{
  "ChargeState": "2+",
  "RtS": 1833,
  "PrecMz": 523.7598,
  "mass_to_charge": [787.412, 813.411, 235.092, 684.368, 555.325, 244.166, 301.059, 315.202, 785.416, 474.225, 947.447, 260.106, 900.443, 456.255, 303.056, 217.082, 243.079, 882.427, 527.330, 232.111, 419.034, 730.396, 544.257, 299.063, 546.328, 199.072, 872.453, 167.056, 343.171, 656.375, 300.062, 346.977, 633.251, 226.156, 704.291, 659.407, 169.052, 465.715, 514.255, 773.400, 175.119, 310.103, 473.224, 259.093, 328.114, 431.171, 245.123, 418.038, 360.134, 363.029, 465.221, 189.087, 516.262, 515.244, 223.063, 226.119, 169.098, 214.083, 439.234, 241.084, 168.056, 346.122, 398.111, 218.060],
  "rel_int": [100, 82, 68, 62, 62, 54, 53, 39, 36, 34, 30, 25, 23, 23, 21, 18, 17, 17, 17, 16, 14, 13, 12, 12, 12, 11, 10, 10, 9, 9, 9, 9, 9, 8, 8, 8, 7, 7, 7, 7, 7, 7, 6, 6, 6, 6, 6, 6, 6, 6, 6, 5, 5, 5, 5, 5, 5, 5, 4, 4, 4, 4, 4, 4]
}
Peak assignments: 787.412 [y8] | 244.166 [y2] | 315.202 [y3] | 474.225 [y9(2+)] | 947.447 [y9] | 260.106 [b2] | 232.111 [a2] | 730.396 [y7] | 226.156 [y2-18] | 465.715 [y9-17(2+)] | 360.134 [int(GGC[Propionamide]A)] | 515.244 [precursor-17(2+)]
Proposed peptide: VC[Carbamidomethyl]GGC[Propionamide]AIAPK, leaning

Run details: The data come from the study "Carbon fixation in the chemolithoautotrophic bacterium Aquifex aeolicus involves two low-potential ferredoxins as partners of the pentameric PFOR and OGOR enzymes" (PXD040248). The sample was prepared from Aquifex aeolicus. Sample details: strain: VF5; material: cells; medium: SME mineral medium with H2/CO2 and thiosulfate; time: late exponential phase; extract: soluble fraction. Cleaved with trypsin. Instrument and fragmentation method: Q Exactive, HCD.